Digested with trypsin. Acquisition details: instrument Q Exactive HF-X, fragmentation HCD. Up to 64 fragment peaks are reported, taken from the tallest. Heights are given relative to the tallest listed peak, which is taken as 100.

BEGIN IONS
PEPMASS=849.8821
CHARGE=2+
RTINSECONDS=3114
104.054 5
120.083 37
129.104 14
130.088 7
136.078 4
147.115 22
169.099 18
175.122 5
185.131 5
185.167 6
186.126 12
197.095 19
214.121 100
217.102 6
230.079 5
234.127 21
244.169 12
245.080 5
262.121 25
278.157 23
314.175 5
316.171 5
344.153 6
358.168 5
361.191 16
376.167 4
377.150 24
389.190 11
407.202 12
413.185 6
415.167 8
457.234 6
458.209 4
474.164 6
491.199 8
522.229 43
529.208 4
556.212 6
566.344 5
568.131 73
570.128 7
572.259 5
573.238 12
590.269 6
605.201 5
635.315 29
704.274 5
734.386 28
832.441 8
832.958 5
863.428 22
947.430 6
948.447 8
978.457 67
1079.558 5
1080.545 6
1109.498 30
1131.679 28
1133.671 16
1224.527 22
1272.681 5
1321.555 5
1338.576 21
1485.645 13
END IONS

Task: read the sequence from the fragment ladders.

The precursor, m/z 849.8821 with charge state 2+, has neutral mass 1697.750 Da.

Start at 19.018 (water plus a proton) and follow the y series from the C-terminus:
y1 147.115: +128.097 = K
y2 278.157: +131.042 = M
y3 407.202: +129.045 = E
y4 522.229: +115.027 = D
y5 635.315: +113.086 = L/I
y6 734.386: +99.071 = V
y7 863.428: +129.042 = E
y8 978.457: +115.029 = a gap consistent with D
y9 1109.498: +131.041 = M
y10 1224.527: +115.029 = D
y11 1338.576: +114.049 = N
y12 1485.645: +147.069 = F
Spacing between the final y ion and MH+: 213.11 = a gap (could be G + R, or N + V, in either order)

We read the b series from the N-terminus, starting from a proton (1.007):
b2 214.121: +213.114 = a gap (could be G + R, or N + V, in either order)
b3 361.191: +147.070 = F
b5 590.269: +229.078 = a gap (could be D + N, in either order)

So far the sequence reads [213.114 Da]FNDM[115.029 Da]EVLDEMK, with masses in place of the unread parts. L is written for L/I.

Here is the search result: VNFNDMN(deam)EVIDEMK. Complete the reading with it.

Gap 213.114 -> VN (213.111)
Gap 115.029 -> N(deam) (115.027)
Calculated mass 1697.728 Da; observed 1697.750 Da.

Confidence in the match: 99%
Marked peaks:
- 214.121: b2
- 978.457: y8
- 522.229: y4
- 120.083: immonium F
- 1109.498: y9
- 635.315: y5
- 734.386: y6
- 262.121: int(NF)
- 377.150: int(FND)
- 278.157: y2
- 147.115: y1
- 1224.527: y10
- 863.428: y7
- 1338.576: y11
- 234.127: int(NF-CO)
- 197.095: b2-NH3
- 361.191: b3
- 129.104: y1-H2O
- 1485.645: y12
- 573.238: b5-NH3
- 186.126: a2
- 407.202: y3
- 389.190: y3-H2O
- 130.088: y1-NH3
- 590.269: b5
- 457.234: int(N(deam)EVI)
- 1321.555: y11-NH3
- 245.080: int(N(deam)E)
- 704.274: b6-NH3
- 358.168: int(IDE)
- 572.259: b5-H2O
- 104.054: immonium M
- 230.079: int(ND)
- 458.209: b4-NH3
- 376.167: int(NFN)